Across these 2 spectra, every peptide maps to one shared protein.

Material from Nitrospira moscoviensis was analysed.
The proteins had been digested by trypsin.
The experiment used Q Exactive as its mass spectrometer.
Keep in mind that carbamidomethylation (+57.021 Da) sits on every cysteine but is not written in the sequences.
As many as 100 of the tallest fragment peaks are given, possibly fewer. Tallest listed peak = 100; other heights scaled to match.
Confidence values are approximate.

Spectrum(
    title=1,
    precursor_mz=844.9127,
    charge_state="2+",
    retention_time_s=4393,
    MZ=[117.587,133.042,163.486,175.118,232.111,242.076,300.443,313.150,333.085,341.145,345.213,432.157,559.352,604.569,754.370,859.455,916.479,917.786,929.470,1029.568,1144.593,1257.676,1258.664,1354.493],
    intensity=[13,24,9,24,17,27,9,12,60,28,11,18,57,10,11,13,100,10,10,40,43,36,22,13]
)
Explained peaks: Imm-C(cam) = 133.042, y1 = 175.118, b3 = 333.085, b4 = 432.157, y5 = 559.352, y8 = 859.455, y9 = 916.479, y10 = 1029.568, y11 = 1144.593, y12 = 1257.676
Proposed peptide: GDCVIDIGANDGTLLR, secure

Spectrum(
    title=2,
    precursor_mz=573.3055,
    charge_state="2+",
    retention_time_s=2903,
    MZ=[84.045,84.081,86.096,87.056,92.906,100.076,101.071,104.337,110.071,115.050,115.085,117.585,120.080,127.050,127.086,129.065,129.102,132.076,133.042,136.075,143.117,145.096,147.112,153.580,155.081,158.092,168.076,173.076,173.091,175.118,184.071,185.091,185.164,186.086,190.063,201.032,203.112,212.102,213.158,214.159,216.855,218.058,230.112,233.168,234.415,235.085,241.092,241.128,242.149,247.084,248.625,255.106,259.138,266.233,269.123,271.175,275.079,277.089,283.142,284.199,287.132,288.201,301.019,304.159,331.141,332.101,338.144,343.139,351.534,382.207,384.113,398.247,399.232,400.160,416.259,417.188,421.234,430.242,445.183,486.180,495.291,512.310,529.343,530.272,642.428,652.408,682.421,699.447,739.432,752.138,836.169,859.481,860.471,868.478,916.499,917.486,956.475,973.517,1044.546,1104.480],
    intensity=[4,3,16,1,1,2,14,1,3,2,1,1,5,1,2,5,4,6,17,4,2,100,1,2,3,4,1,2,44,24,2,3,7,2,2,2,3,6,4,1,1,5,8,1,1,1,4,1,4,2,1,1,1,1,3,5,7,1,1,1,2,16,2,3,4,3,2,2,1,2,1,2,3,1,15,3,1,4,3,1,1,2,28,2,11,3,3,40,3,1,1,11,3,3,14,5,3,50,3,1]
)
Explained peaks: Imm-Q-NH3 = 84.045, Imm-L/I = 86.096, internal GG-CO = 87.056, Imm-Q = 101.071, internal GG = 115.050, internal AG = 129.065, Imm-C(cam) = 133.042, a2 = 145.096, b2-H2O = 155.081, y1-NH3 = 158.092, b2 = 173.091, y1 = 175.118, internal AGG = 186.086, internal GC-CO = 190.063, b3-H2O = 212.102, internal GC = 218.058, b3 = 230.112, internal LQ = 242.149, a4 = 259.138, b4-H2O = 269.123, y2-NH3 = 271.175, internal GGC = 275.079, b4 = 287.132, y2 = 288.201, internal CGL = 331.141, internal GGCG = 332.101, y3-H2O = 398.247, y3-NH3 = 399.232, y3 = 416.259, y7 2+ = 430.242, y4 = 529.343, y5 = 642.428, y6-NH3 = 682.421, y6 = 699.447, y7 = 859.481, y8 = 916.499, y9 = 973.517, y10 = 1044.546
Proposed peptide: TAGGCGLLQLR, secure

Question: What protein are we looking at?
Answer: C-methyltransferase (NITMOv2_3502, A0A0K2GGB2).

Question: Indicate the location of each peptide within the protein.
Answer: TAGGCGLLQLR (56-66), GDCVIDIGANDGTLLR (108-123).

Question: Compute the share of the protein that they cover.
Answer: 27 of the 425 residues, or 6%.